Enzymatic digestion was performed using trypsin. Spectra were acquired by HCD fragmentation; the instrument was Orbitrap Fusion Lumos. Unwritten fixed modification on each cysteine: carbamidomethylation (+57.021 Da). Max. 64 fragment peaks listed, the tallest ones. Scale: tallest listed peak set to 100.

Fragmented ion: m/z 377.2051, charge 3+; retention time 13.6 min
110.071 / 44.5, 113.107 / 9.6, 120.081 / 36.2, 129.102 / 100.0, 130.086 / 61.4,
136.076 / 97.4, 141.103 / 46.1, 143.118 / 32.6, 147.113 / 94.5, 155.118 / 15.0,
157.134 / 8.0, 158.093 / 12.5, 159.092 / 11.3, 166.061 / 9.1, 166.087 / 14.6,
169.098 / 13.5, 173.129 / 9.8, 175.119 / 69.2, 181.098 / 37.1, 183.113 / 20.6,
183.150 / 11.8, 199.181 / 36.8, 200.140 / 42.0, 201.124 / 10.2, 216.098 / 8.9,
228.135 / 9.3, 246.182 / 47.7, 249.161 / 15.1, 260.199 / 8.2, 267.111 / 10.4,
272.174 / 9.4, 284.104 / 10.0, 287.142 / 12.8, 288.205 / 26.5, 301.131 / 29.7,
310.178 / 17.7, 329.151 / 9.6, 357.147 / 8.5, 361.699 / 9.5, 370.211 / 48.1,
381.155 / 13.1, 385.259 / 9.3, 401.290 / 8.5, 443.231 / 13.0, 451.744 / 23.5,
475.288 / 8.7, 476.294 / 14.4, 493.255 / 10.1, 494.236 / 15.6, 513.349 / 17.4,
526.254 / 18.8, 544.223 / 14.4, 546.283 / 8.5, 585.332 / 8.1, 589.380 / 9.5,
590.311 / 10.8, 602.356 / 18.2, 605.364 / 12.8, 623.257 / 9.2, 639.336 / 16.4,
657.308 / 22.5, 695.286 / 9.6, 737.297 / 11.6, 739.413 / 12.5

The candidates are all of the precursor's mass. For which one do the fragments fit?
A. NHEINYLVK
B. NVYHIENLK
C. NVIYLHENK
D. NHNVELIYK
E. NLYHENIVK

E. Matching the b and y ions to the spectrum gives 4 for A, 2 for B, 1 for C, 2 for D and 9 for E.

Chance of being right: 99%
Interpreted peaks:
mz,ion
129.10,y1-18
136.08,immonium Y
147.11,y1
130.09,y1-17
370.21,y6^2+
246.18,y2
110.07,immonium H
200.14,a2
451.74,y7^2+
657.31,b5
602.36,y5
494.24,internal-HENI
381.16,internal-HEN
443.23,y7-17^2+
739.41,y6
329.15,b5^2+
361.70,y6-17^2+
228.14,b2
585.33,y5-17